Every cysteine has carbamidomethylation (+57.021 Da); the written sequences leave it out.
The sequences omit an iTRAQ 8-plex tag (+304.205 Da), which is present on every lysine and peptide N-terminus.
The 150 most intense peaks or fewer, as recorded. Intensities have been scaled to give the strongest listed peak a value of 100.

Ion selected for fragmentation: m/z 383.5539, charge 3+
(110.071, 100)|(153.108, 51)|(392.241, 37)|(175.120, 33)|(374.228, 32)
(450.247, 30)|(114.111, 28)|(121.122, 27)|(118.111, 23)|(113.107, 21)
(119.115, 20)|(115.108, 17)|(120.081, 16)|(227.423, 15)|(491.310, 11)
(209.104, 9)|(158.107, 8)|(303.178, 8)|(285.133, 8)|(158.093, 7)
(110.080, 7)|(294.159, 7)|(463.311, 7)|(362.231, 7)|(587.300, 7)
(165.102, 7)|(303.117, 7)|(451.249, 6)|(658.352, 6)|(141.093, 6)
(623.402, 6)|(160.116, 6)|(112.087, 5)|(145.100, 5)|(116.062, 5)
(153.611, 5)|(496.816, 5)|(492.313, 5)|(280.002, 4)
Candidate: SVAHFQR, 0.99
Chemical formula: C44[13C]7H81N16[15N]O13; Theoretical neutral mass: 1147.6405 Da; Explained intensity: 69%; Backbone bonds with an ion: 6 of 6; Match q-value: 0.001; Precursor neutral mass: 1147.640 Da; Order not shown by the fragments: none
Fragment annotation:
  110.071 imm. H
  112.087 imm. R-NH3
  113.107 tag reporter
  114.111 tag reporter
  115.108 tag reporter
  118.111 tag reporter
  119.115 tag reporter
  121.122 tag reporter
  158.093 y1-NH3
  175.120 y1
  209.104 internal AH
  285.133 internal HF
  294.159 y4^2
  303.178 y2
  392.241 b1
  450.247 y3
  451.249 y3 M+1
  463.311 a2
  491.310 b2
  492.313 b2 M+1
  587.300 y4
  658.352 y5

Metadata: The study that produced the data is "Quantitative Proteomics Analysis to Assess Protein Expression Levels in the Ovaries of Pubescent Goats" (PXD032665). Taxonomy: Capra hircus. The sample: strain: Anhui white goat; material: ovary; itraq mix: prepubertal and pubertal ovaries. The protease here was trypsin. MS/MS acquired on Q Exactive HF.